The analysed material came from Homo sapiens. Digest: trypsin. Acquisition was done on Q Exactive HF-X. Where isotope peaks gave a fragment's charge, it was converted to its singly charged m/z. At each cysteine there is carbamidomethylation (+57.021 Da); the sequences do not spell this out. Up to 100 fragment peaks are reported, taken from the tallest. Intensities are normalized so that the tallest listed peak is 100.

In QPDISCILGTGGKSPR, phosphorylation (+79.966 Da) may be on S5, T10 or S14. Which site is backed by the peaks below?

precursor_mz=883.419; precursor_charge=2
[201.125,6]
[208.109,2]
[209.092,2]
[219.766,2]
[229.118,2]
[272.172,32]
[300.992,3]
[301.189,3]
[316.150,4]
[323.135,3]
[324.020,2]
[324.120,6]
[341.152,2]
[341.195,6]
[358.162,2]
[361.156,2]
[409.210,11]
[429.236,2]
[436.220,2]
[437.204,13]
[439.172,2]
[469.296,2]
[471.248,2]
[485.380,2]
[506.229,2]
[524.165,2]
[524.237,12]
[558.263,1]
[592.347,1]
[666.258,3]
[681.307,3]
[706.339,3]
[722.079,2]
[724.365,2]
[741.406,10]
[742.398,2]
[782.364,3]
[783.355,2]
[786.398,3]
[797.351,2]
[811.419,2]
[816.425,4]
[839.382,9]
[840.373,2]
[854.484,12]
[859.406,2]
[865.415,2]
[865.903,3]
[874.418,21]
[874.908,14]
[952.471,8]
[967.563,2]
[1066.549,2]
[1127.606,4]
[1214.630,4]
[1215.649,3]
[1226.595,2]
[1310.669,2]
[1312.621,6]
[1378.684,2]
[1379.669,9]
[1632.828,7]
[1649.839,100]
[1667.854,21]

Modified at S14: QPDISCILGTGGKS(+79.97)PR. It is S14, and not T10, that fits y3 at 439.172 and y6 at 681.307. A fit to y7 at 782.364, y8 at 839.382 and y9 at 952.471 is obtained with S14 and not with S5.

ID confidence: almost certain
Labelled peaks: 201.125 int IS, 208.109 b2-H2O, 209.092 b2-NH3, 229.118 int DI, 272.172 y2, 316.150 int DIS, 323.135 b3-H2O, 324.120 b3-NH3, 341.152 b3, 341.195 y3-H3PO4, 361.156 int ISC, 436.220 b4-H2O, 437.204 b4-NH3, 439.172 y3, 469.296 y4-H3PO4, 524.237 b5-NH3, 681.307 y6, 741.406 y8-H3PO4, 782.364 y7, 797.351 b7-NH3, 839.382 y8, 854.484 y9-H3PO4, 874.418 precursor-H2O++, 874.908 precursor-NH3++, 952.471 y9, 967.563 y10-H3PO4, 1127.606 y11-H3PO4, 1214.630 y12-H3PO4, 1310.669 b13-NH3, 1312.621 y12